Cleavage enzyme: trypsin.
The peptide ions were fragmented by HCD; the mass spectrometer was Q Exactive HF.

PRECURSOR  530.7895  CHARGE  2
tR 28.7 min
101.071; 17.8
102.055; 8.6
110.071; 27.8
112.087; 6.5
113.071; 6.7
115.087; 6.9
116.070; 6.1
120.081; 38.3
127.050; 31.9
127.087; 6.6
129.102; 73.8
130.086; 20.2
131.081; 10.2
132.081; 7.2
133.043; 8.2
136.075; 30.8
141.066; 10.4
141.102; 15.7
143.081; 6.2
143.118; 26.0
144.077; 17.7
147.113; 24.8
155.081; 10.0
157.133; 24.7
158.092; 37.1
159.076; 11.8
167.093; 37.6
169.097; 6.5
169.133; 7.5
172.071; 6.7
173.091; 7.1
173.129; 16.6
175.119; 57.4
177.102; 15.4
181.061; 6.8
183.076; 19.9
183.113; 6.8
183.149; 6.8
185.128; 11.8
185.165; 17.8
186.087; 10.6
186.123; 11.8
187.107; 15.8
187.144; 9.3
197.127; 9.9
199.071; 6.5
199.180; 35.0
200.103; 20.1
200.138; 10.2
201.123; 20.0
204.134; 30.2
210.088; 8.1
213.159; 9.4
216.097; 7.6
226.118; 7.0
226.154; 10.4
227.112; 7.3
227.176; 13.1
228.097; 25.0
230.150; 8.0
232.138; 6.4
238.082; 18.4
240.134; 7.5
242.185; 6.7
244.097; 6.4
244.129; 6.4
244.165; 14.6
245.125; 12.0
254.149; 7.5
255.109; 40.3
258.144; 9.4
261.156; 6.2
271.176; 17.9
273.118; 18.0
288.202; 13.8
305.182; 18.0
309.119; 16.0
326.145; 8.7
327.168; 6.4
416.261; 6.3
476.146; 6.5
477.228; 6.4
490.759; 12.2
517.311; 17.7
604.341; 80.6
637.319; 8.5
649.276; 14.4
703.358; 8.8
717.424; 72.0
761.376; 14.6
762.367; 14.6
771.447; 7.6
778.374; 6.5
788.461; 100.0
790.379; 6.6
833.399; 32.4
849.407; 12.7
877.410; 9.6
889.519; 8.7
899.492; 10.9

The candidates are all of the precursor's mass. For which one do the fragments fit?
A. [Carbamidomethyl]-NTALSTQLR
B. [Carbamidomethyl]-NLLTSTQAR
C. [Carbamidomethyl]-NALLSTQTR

Pick A, [Carbamidomethyl]-NTALSTQLR.

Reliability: probable, 90%
Assigned peaks:
101.071,Q immonium
112.087,R-NH3 immonium
144.077,a1
158.092,y1-NH3
172.071,b1
175.119,y1
245.125,a2
255.109,b2-H2O
271.176,y2-NH3
273.118,b2
288.202,y2
326.145,b3-H2O
416.261,y3
517.311,y4
604.341,y5
717.424,y6
788.461,y7